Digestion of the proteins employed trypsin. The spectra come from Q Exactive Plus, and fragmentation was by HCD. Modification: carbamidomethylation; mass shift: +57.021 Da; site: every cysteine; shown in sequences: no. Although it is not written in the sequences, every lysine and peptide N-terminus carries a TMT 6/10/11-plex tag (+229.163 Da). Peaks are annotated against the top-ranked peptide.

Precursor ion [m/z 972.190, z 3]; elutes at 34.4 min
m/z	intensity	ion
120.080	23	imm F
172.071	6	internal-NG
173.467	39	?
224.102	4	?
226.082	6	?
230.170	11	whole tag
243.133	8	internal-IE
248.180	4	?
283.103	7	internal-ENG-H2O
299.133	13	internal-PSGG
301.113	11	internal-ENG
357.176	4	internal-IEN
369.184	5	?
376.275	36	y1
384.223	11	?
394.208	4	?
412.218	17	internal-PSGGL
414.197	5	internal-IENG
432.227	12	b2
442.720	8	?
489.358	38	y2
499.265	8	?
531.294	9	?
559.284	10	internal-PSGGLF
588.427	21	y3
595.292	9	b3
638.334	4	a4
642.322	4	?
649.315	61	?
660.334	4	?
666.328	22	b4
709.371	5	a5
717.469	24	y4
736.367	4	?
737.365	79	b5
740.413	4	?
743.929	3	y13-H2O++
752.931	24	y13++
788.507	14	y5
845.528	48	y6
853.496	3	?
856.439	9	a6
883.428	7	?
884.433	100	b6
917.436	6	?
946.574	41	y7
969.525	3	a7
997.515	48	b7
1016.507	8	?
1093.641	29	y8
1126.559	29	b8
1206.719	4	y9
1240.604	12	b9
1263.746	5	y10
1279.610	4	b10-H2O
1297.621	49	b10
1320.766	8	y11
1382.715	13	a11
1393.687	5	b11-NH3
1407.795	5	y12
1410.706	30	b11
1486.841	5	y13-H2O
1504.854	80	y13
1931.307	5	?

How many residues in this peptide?
Peptide length = 24 residues.

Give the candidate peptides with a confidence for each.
{"SDYAAFIENGIPSGGLFTGAEVLK": 0.99}

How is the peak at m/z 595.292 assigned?
The peak at m/z 595.292 comes from b3, that is, the first 3 residues (SDY), charge 1+.

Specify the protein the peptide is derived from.
Peptide hydrolase (CTHT_0000910, G0RYX4, Chaetomium thermophilum), residues 388 to 411.